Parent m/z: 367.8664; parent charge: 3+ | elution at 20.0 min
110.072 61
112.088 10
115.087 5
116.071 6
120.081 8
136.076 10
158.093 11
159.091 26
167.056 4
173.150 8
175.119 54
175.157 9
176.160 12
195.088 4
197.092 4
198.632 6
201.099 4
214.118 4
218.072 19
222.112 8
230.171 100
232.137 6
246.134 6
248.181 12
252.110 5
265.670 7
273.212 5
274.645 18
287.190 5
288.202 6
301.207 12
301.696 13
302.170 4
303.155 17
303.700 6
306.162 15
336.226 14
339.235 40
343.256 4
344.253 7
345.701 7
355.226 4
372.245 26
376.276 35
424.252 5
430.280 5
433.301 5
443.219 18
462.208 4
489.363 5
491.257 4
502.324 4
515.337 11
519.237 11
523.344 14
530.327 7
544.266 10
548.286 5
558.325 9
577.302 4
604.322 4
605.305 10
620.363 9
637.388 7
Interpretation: (tmt)-AAWTHMR
Probability: 0.98
Alternatives: none in contention
Error: +1.9 ppm | Backbone bonds with an ion: 6 of 6 | Cleavage: one end was not made by the enzyme
Labelled peaks:
110.072 61 immonium H
112.088 10 immonium R-17
115.087 5 n/a
116.071 6 n/a
120.081 8 n/a
136.076 10 n/a
158.093 11 y(1)-17
159.091 26 immonium W
167.056 4 n/a
173.150 8 n/a
175.119 54 y(1)
175.157 9 n/a
176.160 12 n/a
195.088 4 n/a
197.092 4 n/a
198.632 6 n/a
201.099 4 n/a
214.118 4 n/a
218.072 19 n/a
222.112 8 y(3)^2
230.171 100 whole tag
232.137 6 n/a
246.134 6 n/a
248.181 12 n/a
252.110 5 n/a
265.670 7 n/a
273.212 5 a(1)
274.645 18 n/a
287.190 5 n/a
288.202 6 n/a
301.207 12 b(1)
301.696 13 n/a
302.170 4 n/a
303.155 17 n/a
303.700 6 n/a
306.162 15 y(2)
336.226 14 n/a
339.235 40 n/a
343.256 4 n/a
344.253 7 a(2)
345.701 7 n/a
355.226 4 n/a
372.245 26 b(2)
376.276 35 n/a
424.252 5 n/a
430.280 5 n/a
433.301 5 n/a
443.219 18 y(3)
462.208 4 n/a
489.363 5 n/a
491.257 4 n/a
502.324 4 n/a
515.337 11 n/a
519.237 11 n/a
523.344 14 n/a
530.327 7 a(3)
544.266 10 y(4)
548.286 5 n/a
558.325 9 b(3)
577.302 4 n/a
604.322 4 n/a
605.305 10 n/a
620.363 9 n/a
637.388 7 n/a

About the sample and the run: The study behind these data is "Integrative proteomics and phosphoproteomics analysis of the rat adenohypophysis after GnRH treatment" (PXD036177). Sample: Rattus norvegicus. Sample conditions: material: adenohypophysis; multiplexed conditions: negative control and GnRH (gonadorelin) treated. Peptides were generated by digestion with trypsin. Spectra were recorded on Q Exactive HF using HCD fragmentation.